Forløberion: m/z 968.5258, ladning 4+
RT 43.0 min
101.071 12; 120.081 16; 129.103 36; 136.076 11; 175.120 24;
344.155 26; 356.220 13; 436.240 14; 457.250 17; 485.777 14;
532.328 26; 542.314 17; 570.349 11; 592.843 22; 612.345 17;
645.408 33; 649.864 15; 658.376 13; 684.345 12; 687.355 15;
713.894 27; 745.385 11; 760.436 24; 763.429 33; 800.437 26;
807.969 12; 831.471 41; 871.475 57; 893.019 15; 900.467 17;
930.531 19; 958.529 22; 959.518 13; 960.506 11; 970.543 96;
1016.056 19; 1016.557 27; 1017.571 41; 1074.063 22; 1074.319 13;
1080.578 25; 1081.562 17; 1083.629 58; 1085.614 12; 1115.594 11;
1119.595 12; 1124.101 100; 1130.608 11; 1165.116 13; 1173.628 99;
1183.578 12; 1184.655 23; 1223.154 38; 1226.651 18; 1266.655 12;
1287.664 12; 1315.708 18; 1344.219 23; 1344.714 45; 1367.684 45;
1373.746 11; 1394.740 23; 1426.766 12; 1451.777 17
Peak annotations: y1 +R (175.120), y5 (532.328), y6 +L (645.408), y7 +D (760.436), y8 +A (831.471), y9 +V (930.531), y10 +S (1017.571), y13 +ENI (1373.746), y15^2 +KL (807.969), y17^2 +GI (893.019), y18^2 +M (958.529), y19^2 +D (1016.056), y20^2 +E (1080.578), y21^2 +S (1124.101), y22^2 +V (1173.628), y23^2 +V (1223.154), y25^2 +GQ (1315.708), y26^2 +G (1344.219), y27^2 +T (1394.740), b6 (687.355), b7 +I (800.437), b8 +A (871.475), b8^2 (436.240), b9 +V (970.543), b9^2 (485.777), b10 +L (1083.629), b10^2 (542.314), b11^2 +T (592.843), b13^2 +GG (649.864), b14 +Q (1426.766), b14^2 (713.894), b15^2 +V (763.429), y21-NH3^2 (1115.594), y22-NH3^2 (1165.116), b12-H2O^2 (612.345), imm. Q (101.071), y19^2 iso1 (1016.557), y26^2 iso1 (1344.714)
Candidate peptides: {"KAMLQDIAVLTGGQVVSEDMGIKLENISVADLGTAKR": "secure, 99%"}
Chemical formula: C166H288N46O55S2; Share of listed intensity explained: 73%; Bonds covered: 24 of 36; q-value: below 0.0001; Order not shown by the fragments: K1-D6, G21-I22, K23-L24, E25-I27, G33-K36

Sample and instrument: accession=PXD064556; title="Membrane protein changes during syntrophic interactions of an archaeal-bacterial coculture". Species in the dataset: Nitratidesulfovibrio vulgaris str. Hildenborough and Methanococcus maripaludis S2. Recorded for this sample: material: whole cells; medium: CCMA medium, anaerobic, 37 °C; time: stationary phase. Enzymatic digestion was performed using trypsin. Fragment spectra were generated by HCD and measured on Orbitrap Exploris 480.